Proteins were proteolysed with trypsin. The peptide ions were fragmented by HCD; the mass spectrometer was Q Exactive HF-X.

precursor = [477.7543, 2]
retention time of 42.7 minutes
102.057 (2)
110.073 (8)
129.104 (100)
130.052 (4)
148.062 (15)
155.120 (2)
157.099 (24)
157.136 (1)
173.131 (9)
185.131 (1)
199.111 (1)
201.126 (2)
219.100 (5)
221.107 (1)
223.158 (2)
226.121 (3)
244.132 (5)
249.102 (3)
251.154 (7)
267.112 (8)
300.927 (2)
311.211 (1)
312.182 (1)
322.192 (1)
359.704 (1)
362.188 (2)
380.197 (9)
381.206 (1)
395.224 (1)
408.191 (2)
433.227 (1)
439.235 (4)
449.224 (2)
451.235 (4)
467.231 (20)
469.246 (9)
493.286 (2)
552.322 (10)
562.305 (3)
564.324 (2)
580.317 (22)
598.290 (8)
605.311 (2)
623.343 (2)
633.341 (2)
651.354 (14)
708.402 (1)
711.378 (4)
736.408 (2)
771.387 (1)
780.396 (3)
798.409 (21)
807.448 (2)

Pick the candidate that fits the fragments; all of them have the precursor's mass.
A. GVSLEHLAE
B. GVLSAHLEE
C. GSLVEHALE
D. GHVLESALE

Which one? A, GVSLEHLAE. The number of matched b and y ions is 10 for A, 5 for B, 4 for C and 2 for D.

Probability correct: 99%
Matched peaks: 102.057 is E immonium; 110.073 is H immonium; 129.104 is a2; 130.052 is y1-H2O; 148.062 is y1; 157.099 is b2; 157.136 is int. LA-CO; 173.131 is int. SL-CO; 185.131 is int. LA; 201.126 is int. SL; 219.100 is y2; 223.158 is int. HL-CO; 226.121 is b3-H2O; 244.132 is b3; 249.102 is int. EH-H2O; 251.154 is int. HL; 267.112 is int. EH; 322.192 is int. HLA; 359.704 is b7-H2O²⁺; 362.188 is int. LEH-H2O; 380.197 is int. LEH; 395.224 is b8-H2O²⁺; 451.235 is y4-H2O; 467.231 is int. SLEH; 469.246 is y4; 493.286 is int. LEHL; 598.290 is y5; 605.311 is b6-H2O; 711.378 is y6; 736.408 is b7; 780.396 is y7-H2O; 798.409 is y7; 807.448 is b8